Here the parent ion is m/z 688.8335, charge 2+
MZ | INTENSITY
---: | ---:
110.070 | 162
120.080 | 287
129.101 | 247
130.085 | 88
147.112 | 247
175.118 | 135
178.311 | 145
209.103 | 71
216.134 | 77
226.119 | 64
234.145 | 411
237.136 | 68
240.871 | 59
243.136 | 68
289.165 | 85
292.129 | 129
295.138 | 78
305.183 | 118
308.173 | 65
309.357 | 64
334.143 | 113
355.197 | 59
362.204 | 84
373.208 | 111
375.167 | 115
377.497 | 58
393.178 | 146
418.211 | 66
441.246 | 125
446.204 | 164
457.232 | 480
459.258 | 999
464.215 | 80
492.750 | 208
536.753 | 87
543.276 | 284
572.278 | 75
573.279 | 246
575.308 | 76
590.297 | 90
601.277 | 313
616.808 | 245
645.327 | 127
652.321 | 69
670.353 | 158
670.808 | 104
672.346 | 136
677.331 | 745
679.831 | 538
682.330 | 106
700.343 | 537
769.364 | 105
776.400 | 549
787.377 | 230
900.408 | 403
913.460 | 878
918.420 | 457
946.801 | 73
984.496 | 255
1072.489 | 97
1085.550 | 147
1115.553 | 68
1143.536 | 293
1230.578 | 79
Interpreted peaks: 147.112 (y1+) | 234.145 (y2+) | 305.183 (y3+) | 362.204 (y4+) | 459.258 (y5+) | 590.297 (y6+) | 677.331 (y7+) | 776.400 (y8+) | 913.460 (y9+) | 457.232 (y9++) | 984.496 (y10+) | 492.750 (y10++) | 1085.550 (y11+) | 543.276 (y11++) | 616.808 (y12++) | 645.327 (y13++) | 292.129 (b3+) | 393.178 (b4+) | 464.215 (b5+) | 601.277 (b6+) | 700.343 (b7+) | 787.377 (b8+) | 918.420 (b9+) | 1072.489 (b11+) | 536.753 (b11++) | 1143.536 (b12+) | 1230.578 (b13+) | 129.101 (y1-H2O+) | 130.085 (y1-NH3+) | 216.134 (y2-H2O+) | 441.246 (y5-H2O+) | 572.278 (y6-H2O+) | 573.279 (y6-NH3+) | 375.167 (b4-H2O+) | 446.204 (b5-H2O+) | 682.330 (b7-H2O+) | 769.364 (b8-H2O+) | 900.408 (b9-H2O+) | 672.346 (a7+) | 679.831 (parent-H2O++) | 209.103 (internal AH) | 226.119 (internal PGA) | 237.136 (internal HV) | 308.173 (internal AHV) | 110.070 (imm H) | 120.080 (imm F)
Candidate: SGFTAHVSMPGASK, high
Modifications: none
Molecular formula: C59H93N17O19S
Monoisotopic mass: 1375.6554 Da
Mass error: -2.2 ppm
Bond coverage: 13 of 13
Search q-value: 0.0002
Measured neutral mass: 1375.652 Da

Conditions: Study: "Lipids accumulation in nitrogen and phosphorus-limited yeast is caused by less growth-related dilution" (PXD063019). The study covers Yarrowia lipolytica and Rhodotorula toruloides. Recorded for this sample: strain: IFO0880; material: cells; method: label-free data-dependent acquisition, Orbitrap Fusion Lumos. For digestion, trypsin was used. Ions fragmented via HCD.